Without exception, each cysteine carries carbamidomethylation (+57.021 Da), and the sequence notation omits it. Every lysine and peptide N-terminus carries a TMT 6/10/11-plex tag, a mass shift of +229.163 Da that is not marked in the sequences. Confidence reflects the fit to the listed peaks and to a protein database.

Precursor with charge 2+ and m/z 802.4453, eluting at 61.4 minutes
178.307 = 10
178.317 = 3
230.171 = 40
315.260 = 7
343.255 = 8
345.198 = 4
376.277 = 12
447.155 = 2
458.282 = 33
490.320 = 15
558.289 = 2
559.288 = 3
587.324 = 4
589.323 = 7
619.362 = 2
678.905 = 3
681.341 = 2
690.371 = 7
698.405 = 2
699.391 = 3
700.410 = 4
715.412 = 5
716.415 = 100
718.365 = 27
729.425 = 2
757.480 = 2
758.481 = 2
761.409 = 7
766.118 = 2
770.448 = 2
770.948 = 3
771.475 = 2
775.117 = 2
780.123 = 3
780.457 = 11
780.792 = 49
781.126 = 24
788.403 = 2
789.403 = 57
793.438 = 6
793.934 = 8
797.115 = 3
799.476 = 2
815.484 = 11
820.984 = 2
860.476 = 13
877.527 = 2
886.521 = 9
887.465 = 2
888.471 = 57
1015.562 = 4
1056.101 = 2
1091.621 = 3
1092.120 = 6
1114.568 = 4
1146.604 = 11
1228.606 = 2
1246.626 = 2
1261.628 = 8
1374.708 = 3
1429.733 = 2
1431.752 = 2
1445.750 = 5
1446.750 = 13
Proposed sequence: LDMEAVPENK (very strong)
PTMs: only the fixed ones | Elemental formula: C64[13C]8H120N14[15N]2O22S | Matched intensity: 70% | Cleavages seen: 9 of 9 | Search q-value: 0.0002
Annotated peaks: 376.277 (y1), 490.320 (y2), 619.362 (y3), 716.415 (y4), 815.484 (y5), 886.521 (y6), 1015.562 (y7), 1146.604 (y8), 1261.628 (y9), 343.255 (b1), 458.282 (b2), 589.323 (b3), 718.365 (b4), 789.403 (b5), 888.471 (b6), 1114.568 (b8), 1228.606 (b9), 698.405 (y4-18), 699.391 (y4-17), 315.260 (a1), 690.371 (a4), 761.409 (a5), 860.476 (a6), 793.438 (parent-18^2+), 793.934 (parent-17^2+), 447.155 (DMEA internal), 230.171 (whole tag)
Another precursor seems to contribute: DIELVM(ox)TQAGVSRPNAVK (3+, m/z 801.46): 587.324 (b3), 700.410 (b4), 757.480 (y5), 799.476 (b5)

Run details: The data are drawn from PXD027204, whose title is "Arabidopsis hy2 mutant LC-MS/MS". Taxonomy: Arabidopsis thaliana. Sample conditions: strain: Col-4; material: seedlings; genotype: wild type; medium: half-strength Murashige and Skoog, 1% sucrose, agar; fraction: 5. The digest was prepared with trypsin. Instrument: Orbitrap Fusion Lumos; fragmentation: HCD.